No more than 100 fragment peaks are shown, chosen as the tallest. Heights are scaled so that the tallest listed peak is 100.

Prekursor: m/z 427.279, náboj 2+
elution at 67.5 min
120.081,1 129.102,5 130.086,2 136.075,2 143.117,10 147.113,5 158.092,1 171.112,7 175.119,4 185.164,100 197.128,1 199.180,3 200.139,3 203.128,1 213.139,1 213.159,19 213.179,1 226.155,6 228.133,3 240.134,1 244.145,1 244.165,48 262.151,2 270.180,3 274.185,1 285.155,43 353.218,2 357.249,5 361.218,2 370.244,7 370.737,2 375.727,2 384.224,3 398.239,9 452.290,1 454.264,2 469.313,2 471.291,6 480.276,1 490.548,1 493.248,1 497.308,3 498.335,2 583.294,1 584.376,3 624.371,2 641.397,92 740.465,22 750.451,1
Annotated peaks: y1 +K 147.11, y2 +P 244.17, y3 +L 357.25, y4 +N 471.29, y5 +I 584.38, y6 +G 641.40, y7 +V 740.47, y7++ 370.74, b2 +LV 213.16, b3 +G 270.18, b5 +IN 497.31, y1-H2O 129.10, y1-NH3 130.09, y2-H2O 226.16, y4-NH3 454.26, y6-NH3 624.37, b5-NH3 480.28, a2 185.16, a5 469.31, internal GI-CO 143.12, internal GI 171.11, internal IN-CO 200.14, internal IN 228.13, internal GIN 285.16, internal VGIN 384.22, internal GINL 398.24
Sequence: LVGINLPK
ID confidence: very high
Competing matches: n/a
PTMs: none
Chemical formula: C40H72N10O10
Backbone bonds with an ion: 7 of 7
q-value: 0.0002

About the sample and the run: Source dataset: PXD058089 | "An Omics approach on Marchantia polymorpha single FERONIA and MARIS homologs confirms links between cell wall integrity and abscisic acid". Taxon: Marchantia polymorpha. Sample details: run type: fraction series; material: thallus with rhizoids; pooled conditions: Tak-1, Tak-2, Mpfer-1, Mpmri-1; extract: strong cation exchange fractionation; fraction: SCX fraction 5. Protease for the digest: trypsin. Instrument used: Q Exactive Plus. Fragmentation used: HCD.